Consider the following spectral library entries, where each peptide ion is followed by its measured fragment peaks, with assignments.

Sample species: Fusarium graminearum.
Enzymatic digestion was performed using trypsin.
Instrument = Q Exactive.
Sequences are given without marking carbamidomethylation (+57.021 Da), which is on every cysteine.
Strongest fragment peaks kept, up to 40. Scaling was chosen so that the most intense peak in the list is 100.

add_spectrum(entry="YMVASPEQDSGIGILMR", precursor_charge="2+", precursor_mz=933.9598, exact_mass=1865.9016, Mz=np.array([136.076,175.119,219.113,227.103,231.116,258.145,267.117,295.112,302.153,304.130,306.160,322.141,325.188,337.120,355.162,394.180,419.246,436.189,453.180,465.220,470.188,589.351,649.825,658.339,701.857,759.459,846.490,961.518,1072.554,1089.576,1218.622,1269.672,1270.677,1298.651,1315.672,1384.733,1385.692,1402.703,1473.738,1572.802]), relInt=np.array([13,9,22,8,4,5,44,55,4,6,4,7,9,4,5,19,12,4,4,4,6,17,4,18,7,8,36,19,4,18,8,8,21,4,100,4,4,35,31,8]), ion=["Y immonium","y1","","internal-PE","internal-MV","internal-VAS","a2","b2","internal-MVA","","y2","","","","internal-PEQ","b3","y3","","","b4","internal-PEQD","y5","y12-NH3++","y12++","y13++","y7","y8","y9","y10-NH3","y10","y11","","","y12-NH3","y12","","y13-NH3","y13","y14","y15"])
Estimated confidence: confident, 99%